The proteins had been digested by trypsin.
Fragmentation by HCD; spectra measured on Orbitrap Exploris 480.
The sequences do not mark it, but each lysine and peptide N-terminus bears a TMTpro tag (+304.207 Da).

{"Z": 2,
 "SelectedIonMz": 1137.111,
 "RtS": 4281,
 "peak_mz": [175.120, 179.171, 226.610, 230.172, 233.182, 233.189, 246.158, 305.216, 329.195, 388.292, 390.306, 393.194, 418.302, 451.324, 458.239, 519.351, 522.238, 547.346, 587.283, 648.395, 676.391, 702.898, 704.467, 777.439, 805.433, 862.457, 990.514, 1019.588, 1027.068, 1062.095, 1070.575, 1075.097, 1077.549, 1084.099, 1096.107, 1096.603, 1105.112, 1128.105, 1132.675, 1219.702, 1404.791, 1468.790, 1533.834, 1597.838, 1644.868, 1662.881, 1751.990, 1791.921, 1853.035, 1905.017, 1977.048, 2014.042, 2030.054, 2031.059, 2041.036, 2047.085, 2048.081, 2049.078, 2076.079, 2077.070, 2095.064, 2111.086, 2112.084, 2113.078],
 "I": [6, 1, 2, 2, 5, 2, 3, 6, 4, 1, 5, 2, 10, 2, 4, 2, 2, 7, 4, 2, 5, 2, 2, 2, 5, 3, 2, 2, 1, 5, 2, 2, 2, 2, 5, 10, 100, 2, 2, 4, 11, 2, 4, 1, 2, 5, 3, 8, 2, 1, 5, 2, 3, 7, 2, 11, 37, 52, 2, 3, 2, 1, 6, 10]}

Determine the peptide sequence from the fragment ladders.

The 2+ precursor ion, m/z 1137.111, has neutral mass 2272.207 Da.

Series: y; read from: C-terminus; start: water plus a proton (19.018):
y1 175.120: +156.102 = R
y2 246.158: +71.038 = A
y3 393.194: +147.036 = M(+15.99)
y4 522.238: +129.044 = E
y 1468.790: +946.552 = residues left unassigned
y 1597.838: +129.048 = E
Gap from the last y ion to MH+: 675.38 = residues left unassigned

The b ions, taken from the N-terminus, build up from a proton (1.007):
b1 418.302: +417.295 = L/I with the terminal +304.21
b2 547.346: +129.044 = E
b3 676.391: +129.045 = E
b4 805.433: +129.042 = E
b5 862.457: +57.024 = G
b6 990.514: +128.057 = Q
b7 1077.549: +87.035 = S
b 1751.990: +674.441 = residues left unassigned

What the steps support is LEEEGQS<gap 674.441>EM[Oxidation]AR; they leave the rest open. L = Leu or Ile.

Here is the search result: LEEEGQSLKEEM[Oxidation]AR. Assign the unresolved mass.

LK[TMTpro]E weighs 674.429, for the gap of 674.441.
Calculated mass 2272.187 Da; observed 2272.207 Da.

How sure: 0.99
Fragment annotation:
| m/z | ion |
|---|---|
| 175.120 | y1 |
| 246.158 | y2 |
| 305.216 | tag ion |
| 329.195 | y3-CH4SO |
| 390.306 | a1 |
| 393.194 | y3 |
| 418.302 | b1 |
| 458.239 | y4-CH4SO |
| 519.351 | a2 |
| 522.238 | y4 |
| 547.346 | b2 |
| 587.283 | y5-CH4SO |
| 648.395 | a3 |
| 676.391 | b3 |
| 777.439 | a4 |
| 805.433 | b4 |
| 862.457 | b5 |
| 990.514 | b6 |
| 1019.588 | y6-CH4SO |
| 1077.549 | b7 |
| 1105.112 | p-CH4SO 2+ |
| 1128.105 | p-H2O 2+ |
| 1132.675 | y7-CH4SO |
| 1219.702 | y8-CH4SO |
| 1404.791 | y10-CH4SO |
| 1468.790 | y10 |
| 1533.834 | y11-CH4SO |
| 1597.838 | y11 |
| 1662.881 | y12-CH4SO |
| 1751.990 | b10 |
| 1791.921 | y13-CH4SO |